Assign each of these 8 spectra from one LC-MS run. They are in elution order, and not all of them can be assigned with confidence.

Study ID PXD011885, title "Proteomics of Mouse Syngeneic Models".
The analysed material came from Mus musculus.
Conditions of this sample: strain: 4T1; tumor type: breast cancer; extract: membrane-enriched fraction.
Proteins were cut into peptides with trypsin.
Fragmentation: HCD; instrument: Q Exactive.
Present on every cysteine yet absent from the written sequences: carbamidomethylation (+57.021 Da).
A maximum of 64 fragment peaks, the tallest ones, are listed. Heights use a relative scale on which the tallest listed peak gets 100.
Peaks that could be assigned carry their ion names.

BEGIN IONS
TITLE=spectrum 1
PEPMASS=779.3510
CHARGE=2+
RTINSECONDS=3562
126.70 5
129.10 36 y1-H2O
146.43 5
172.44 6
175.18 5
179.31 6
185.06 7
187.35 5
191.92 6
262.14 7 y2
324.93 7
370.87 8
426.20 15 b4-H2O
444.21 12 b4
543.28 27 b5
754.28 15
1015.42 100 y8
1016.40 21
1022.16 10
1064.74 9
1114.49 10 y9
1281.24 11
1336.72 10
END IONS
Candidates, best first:
- ADKEVPCYAFDDK | 90%
Theoretical neutral mass: 1556.6817 Da
Protein: Cation-independent mannose-6-phosphate receptor (Igf2r, Q07113)
Order not shown by the fragments: A1-E4, P6-D11, D12-K13

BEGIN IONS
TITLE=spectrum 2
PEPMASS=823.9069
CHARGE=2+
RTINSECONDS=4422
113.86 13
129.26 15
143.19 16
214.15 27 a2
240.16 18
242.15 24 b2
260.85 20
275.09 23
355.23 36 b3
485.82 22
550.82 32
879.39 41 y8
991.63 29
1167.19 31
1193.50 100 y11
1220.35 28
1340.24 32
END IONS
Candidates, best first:
- QLLVNAEGSDCLEAK | 90%
Theoretical neutral mass: 1645.7981 Da
Protein: Nesprin-1 (Syne1, Q6ZWR6)
Order not shown by the fragments: Q1-L2, N5-E7, G8-K15

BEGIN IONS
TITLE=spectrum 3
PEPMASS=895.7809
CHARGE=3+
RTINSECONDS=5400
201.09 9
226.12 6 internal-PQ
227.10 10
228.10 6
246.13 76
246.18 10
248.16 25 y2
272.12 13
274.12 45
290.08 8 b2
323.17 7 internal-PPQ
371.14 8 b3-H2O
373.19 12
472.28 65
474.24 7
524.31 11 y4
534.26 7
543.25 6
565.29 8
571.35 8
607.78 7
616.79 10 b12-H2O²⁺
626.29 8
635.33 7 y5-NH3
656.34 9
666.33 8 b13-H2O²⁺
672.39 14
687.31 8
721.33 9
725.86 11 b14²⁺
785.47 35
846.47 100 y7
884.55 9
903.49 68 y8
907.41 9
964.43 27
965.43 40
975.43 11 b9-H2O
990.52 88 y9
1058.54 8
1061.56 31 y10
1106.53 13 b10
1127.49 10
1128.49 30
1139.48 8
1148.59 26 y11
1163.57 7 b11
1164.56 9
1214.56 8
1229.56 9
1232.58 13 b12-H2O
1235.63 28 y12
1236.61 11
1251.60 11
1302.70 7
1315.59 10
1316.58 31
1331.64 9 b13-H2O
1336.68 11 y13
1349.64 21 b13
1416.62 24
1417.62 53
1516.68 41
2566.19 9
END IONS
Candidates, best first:
- ECVAPHIADIGSVTSSASGPPQYITK | 90%
Theoretical neutral mass: 2684.3116 Da
Protein: RRP12-like protein (Rrp12, Q6P5B0)
Order not shown by the fragments: E1-C2, V3-I10, S12-V13, P20-Q22, Y23-I24, T25-K26

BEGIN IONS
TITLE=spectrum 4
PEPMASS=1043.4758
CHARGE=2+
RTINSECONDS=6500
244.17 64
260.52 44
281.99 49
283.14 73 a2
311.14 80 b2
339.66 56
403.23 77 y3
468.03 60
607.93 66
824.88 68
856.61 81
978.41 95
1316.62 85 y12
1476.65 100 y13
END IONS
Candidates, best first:
- FYVEACDDGADDVLIIDR | 60%

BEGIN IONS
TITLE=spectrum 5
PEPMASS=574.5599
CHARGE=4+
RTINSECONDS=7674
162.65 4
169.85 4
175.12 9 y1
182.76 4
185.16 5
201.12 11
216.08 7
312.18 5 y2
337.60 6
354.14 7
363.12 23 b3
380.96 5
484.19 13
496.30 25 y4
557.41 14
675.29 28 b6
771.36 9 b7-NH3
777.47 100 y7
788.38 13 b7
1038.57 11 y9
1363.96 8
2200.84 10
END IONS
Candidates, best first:
- CMALAQLLVEQNFPAIAIHR | 90%
Theoretical neutral mass: 2294.2028 Da
Protein: ATP-dependent RNA helicase DDX39A (Ddx39a, Q8VDW0)
Order not shown by the fragments: C1-A3, L4-Q6, L8-Q11, N12-F13, P14-I16, A17-I18

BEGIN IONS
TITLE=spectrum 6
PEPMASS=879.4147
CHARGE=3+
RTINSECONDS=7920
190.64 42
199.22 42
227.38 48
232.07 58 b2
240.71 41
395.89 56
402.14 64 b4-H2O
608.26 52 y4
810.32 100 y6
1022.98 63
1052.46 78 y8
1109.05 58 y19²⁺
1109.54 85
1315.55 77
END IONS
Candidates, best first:
- ACSTPPGPQTVLIFDELSDCLCR | 60%

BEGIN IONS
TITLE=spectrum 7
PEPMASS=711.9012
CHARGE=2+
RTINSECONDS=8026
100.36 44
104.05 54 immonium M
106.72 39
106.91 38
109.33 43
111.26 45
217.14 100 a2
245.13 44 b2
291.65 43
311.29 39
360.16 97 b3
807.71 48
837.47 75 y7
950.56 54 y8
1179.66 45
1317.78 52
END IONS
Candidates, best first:
- MLDILAEYLTIK | 90%
Theoretical neutral mass: 1421.7840 Da
Protein: Chromodomain-helicase-DNA-binding protein 2 (Chd2, E9PZM4)
Order not shown by the fragments: M1-L2, A6-K12

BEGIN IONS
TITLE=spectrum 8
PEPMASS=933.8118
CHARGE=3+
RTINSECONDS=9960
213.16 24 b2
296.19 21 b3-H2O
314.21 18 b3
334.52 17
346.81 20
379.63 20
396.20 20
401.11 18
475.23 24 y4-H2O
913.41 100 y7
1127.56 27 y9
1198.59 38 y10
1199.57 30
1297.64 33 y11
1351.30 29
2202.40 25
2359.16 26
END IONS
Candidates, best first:
- LVTFPDLQSLSDSVVATIQEYQSMK | 90%
Theoretical neutral mass: 2798.4048 Da
Protein: Nesprin-3 (Syne3, Q4FZC9)
Order not shown by the fragments: L1-V2, F4-V14, T17-I18, Q19-K25